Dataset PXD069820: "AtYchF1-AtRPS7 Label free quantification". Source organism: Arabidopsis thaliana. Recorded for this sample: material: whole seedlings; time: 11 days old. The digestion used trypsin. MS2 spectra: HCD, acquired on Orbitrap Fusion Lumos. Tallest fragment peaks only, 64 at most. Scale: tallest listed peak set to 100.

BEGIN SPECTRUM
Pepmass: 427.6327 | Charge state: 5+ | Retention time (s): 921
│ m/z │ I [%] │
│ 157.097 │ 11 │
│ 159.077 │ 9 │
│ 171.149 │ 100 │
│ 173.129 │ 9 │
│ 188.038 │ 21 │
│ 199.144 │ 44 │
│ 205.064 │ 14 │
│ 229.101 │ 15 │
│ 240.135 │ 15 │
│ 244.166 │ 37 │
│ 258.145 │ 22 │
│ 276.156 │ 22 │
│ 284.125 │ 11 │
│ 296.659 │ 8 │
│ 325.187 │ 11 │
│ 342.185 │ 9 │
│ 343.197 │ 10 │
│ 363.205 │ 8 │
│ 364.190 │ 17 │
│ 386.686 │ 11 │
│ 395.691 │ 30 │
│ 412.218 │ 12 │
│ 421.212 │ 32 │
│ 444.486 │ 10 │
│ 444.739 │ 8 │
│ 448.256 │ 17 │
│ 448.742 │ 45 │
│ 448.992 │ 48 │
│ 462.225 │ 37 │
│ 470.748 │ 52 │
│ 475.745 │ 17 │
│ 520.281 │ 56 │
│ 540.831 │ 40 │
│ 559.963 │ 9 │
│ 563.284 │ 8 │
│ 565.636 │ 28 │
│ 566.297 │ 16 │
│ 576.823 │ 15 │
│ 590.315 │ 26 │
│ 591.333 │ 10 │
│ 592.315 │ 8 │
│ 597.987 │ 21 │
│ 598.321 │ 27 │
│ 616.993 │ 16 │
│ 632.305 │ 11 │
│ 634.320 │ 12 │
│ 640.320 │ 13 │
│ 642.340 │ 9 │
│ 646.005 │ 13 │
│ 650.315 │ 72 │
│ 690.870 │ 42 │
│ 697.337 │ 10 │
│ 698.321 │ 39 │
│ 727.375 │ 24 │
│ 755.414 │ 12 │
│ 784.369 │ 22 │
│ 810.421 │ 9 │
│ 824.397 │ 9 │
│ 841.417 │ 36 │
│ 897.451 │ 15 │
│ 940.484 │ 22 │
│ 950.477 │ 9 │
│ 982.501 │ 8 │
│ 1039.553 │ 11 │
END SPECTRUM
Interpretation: VVSGPGEKPMIVVNHKGEEK (prob. 99%)
Precursor mass error: +0.9 ppm; Bond coverage: 14 of 19; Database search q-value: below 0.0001; Neutral mass: 2133.127 Da
Fragment annotation: 171.149 = a2, 199.144 = b2, 229.101 = internal PM, 258.145 = y2-H2O, 276.156 = y2, 284.125 = internal PGE, 325.187 = b4-H2O, 342.185 = internal PMI, 343.197 = b4, 364.190 = y6(2+), 412.218 = internal PGEK, 421.212 = y7(2+), 462.225 = y4, 470.748 = y8(2+), 520.281 = y9(2+), 565.636 = y15(3+), 576.823 = y10(2+), 590.315 = y5, 597.987 = y16(3+), 598.321 = y16(3+) M+1, 616.993 = y17(3+), 642.340 = y11(2+), 646.005 = y18(3+), 690.870 = y12(2+), 727.375 = y6, 824.397 = y7-NH3, 841.417 = y7, 940.484 = y8, 982.501 = b10, 1039.553 = y9